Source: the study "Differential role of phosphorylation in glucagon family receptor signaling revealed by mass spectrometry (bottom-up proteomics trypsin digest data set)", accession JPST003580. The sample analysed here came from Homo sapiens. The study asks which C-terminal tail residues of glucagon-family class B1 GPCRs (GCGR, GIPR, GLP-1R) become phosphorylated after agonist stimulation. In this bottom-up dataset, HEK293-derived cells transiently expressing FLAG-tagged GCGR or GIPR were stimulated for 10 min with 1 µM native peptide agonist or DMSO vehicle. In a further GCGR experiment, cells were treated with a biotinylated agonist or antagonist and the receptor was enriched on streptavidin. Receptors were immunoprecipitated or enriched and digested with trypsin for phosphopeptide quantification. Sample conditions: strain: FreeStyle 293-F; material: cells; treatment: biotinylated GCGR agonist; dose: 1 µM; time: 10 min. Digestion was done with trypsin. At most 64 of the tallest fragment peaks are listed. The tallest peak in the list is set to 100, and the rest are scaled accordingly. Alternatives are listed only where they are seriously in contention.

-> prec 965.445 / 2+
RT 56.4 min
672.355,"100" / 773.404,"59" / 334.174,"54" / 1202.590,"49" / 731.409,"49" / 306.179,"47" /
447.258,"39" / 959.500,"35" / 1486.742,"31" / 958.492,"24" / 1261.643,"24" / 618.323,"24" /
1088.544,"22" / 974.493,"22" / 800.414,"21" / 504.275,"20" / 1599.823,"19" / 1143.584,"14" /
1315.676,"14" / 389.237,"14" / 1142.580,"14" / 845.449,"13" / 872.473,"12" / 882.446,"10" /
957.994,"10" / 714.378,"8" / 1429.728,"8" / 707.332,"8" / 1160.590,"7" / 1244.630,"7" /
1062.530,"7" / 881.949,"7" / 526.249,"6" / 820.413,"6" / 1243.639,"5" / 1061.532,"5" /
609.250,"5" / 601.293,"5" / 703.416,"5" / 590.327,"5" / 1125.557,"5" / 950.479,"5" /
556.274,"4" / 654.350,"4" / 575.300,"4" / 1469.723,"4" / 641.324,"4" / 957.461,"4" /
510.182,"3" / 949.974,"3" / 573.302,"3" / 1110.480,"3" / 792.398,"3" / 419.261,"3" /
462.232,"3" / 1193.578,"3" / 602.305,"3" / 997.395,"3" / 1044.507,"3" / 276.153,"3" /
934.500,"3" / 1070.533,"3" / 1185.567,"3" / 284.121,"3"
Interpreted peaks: 462.232 [y4] | 707.332 [y7] | 820.413 [y8] | 1193.578 [y11] | 510.182 [b4] | 609.250 [b5] | 997.395 [b8] | 1110.480 [b9]
Assignment: (+57.02)-YSSDVQEMILSSATADR
Assignment confidence: 40%